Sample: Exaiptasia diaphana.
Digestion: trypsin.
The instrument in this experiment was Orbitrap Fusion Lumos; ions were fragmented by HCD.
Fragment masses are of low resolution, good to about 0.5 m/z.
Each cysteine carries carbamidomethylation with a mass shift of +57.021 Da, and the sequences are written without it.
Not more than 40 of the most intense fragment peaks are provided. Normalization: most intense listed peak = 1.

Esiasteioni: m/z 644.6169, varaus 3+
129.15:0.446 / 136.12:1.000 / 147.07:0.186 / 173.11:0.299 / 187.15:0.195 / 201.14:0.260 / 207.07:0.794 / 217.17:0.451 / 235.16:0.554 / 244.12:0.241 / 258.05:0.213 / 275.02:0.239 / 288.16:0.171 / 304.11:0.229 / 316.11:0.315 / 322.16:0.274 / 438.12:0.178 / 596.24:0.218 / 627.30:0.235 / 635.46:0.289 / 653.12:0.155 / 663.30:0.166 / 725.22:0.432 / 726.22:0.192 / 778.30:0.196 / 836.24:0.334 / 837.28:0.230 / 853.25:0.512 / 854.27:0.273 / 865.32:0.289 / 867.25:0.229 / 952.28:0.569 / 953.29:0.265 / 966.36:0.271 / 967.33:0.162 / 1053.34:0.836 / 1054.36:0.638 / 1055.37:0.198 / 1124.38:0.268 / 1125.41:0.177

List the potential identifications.
CNYSQVDISSDSDAKDK (0.99)

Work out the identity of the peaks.
- 129.15: y1-H2O
- 136.12: imm. Y
- 147.07: y1
- 244.12: y2-H2O
- 258.05: b2-NH3
- 275.02: b2
- 438.12: b3
- 635.46: b11 2+
- 653.12: b5
- 663.30: y6
- 778.30: y7
- 836.24: b15 2+
- 865.32: y8
- 867.25: b7
- 952.28: y9
- 953.29: y9 M+1

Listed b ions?
b2, b3, b5, b7, b11 and b15.